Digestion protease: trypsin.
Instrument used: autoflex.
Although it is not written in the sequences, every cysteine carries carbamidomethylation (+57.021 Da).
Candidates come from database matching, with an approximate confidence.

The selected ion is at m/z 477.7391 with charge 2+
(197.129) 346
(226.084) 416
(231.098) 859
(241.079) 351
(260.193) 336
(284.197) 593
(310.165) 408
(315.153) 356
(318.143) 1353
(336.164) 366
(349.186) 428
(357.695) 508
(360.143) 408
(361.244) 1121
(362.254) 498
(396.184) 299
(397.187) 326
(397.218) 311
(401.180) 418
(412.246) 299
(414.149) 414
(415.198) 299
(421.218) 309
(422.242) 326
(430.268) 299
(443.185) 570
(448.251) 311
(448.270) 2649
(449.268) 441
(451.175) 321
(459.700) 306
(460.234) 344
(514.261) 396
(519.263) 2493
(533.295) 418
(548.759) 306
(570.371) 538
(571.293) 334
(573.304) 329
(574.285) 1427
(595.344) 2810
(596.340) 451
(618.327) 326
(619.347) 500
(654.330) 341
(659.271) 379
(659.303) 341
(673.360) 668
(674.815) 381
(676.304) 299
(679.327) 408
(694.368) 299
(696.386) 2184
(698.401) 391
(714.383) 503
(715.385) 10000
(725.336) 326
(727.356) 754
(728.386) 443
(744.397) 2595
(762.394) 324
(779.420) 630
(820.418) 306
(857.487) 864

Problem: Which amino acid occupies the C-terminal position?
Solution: That is lysine (K).

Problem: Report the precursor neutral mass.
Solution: (m/z − 1.00728) × 2 = 953.464 Da.

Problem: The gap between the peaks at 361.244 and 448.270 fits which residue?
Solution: For a gap of 87.026, the match is serine (S), with residue mass 87.032.

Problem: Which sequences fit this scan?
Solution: EETFSTLK
ID confidence: near certain

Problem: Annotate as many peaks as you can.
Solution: a2 at 231.098, b2-H2O at 241.079, y2 at 260.193, b3 at 360.143, y3 at 361.244, y4-H2O at 430.268, y4 at 448.270, y5 at 595.344, y6 at 696.386

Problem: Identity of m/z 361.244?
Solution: At m/z 361.244: y3, corresponding to the last 3 residues (TLK), charge 1+.

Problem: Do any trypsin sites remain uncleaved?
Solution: No, none.

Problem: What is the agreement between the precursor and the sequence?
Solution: With a calculated m/z of 477.7426, the error comes to -7.3 ppm.

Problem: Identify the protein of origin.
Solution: Ras-related protein Rab-22A (RAB22A, Q9UL26), residues 90 to 97.